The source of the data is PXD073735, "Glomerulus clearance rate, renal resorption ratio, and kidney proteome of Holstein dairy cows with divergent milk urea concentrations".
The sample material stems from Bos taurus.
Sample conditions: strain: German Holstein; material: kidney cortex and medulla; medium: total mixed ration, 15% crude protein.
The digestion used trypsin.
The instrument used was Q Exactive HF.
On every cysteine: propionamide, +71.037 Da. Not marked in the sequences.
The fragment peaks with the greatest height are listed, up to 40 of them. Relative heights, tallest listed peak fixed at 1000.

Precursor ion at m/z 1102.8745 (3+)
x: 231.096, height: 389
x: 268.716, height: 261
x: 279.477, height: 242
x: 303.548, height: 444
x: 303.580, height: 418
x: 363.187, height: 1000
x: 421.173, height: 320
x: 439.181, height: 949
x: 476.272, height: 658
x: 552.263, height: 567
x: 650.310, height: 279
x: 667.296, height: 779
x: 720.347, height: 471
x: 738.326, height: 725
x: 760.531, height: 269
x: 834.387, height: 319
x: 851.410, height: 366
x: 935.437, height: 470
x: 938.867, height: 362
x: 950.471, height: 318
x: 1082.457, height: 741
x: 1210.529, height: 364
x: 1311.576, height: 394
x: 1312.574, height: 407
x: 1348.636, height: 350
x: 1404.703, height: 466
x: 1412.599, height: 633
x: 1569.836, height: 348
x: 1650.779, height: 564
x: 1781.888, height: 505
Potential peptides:
1) [Gln->pyro-Glu]-QPTELDALVFGHLYTILTTQM[Oxidation]TNDELSEK [confident, 99%]
Modifications: cyclisation to pyroglutamate on the N-terminus and oxidation on M21
Formula: C146H228N34O51S
Error: +0.1 ppm
Bonds covered: 17 of 28
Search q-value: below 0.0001
Protein: Metaxin-2 (MTX2, F6RBN9)
Position in protein: 208-236
Protein's organism: Bos taurus
Observed mass: 3305.602 Da
Interpreted peaks:
363.187: y3
476.272: y4
720.347: y6
834.387: y7
935.437: y8
1082.457: y9
1210.529: y10
1311.576: y11
1412.599: y12
439.181: b4
552.263: b5
667.296: b6
738.326: b7
851.410: b8
950.471: b9
1404.703: b13
1781.888: b16
421.173: b4-H2O
231.096: int(TE)
1312.574: y11 M+1